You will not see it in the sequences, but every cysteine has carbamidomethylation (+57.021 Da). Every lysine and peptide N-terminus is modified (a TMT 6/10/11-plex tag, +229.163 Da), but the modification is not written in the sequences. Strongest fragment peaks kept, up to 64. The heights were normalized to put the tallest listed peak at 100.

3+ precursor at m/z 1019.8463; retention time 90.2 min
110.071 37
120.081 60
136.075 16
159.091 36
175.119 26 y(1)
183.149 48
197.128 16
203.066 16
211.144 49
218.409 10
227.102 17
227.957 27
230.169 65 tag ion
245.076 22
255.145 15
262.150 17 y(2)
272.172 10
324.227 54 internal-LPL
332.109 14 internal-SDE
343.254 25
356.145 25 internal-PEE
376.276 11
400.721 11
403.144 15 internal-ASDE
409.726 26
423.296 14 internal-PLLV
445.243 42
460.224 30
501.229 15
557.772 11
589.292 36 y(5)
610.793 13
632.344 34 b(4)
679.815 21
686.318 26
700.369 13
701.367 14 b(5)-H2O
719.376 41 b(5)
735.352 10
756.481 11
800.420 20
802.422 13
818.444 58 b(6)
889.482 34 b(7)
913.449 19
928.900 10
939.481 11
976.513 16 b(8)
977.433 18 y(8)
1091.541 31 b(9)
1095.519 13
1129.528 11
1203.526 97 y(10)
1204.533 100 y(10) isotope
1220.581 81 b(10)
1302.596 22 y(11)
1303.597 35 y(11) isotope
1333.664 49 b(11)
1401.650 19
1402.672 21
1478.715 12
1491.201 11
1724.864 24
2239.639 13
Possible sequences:
  STVDSVASDELPLLVVPEEMQPTESR (90%)
Theoretical neutral mass: 3056.5427 Da
Explained intensity: 52%
Organism: Drosophila melanogaster
Order taken from the database: S1-D4, P12-V15, P17-E18, E19-Q21, P22-E24

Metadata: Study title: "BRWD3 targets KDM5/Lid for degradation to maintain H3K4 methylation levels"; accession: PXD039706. Species: Drosophila melanogaster. Recorded for this sample: material: embryos; time: 18-24 h after egg laying; extract: anti-HA immunoprecipitation; mixed conditions: BRWD3-HA IP and Oregon-R control IP, 3 replicates each. enzyme=trypsin. Instrument and fragmentation method: Orbitrap Fusion, HCD.